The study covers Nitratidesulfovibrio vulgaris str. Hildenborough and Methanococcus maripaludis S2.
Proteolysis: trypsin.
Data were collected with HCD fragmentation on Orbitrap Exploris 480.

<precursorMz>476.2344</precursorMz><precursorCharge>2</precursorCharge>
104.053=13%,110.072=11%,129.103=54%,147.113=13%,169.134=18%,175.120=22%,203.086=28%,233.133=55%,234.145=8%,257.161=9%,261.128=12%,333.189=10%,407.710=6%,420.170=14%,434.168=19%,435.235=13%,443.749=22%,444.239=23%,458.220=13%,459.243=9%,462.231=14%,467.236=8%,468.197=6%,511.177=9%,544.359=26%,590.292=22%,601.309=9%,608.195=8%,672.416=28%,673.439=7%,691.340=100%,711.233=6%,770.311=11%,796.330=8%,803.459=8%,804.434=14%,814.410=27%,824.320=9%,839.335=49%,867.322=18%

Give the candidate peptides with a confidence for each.
M(ox)ITQESAR
Confidence: confident

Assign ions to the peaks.
- imm(M), 104.05
- y_1, 175.12
- a_2, 233.13
- b_2, 261.13
- y_3, 333.19
- y_4, 462.23
- y_5, 590.29
- y_6, 691.34

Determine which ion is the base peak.
m/z 691.340 is due to y_6, that is, the last 6 residues (TQESAR), charge 1+.

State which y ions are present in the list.
y1, y3, y4, y5 and y6.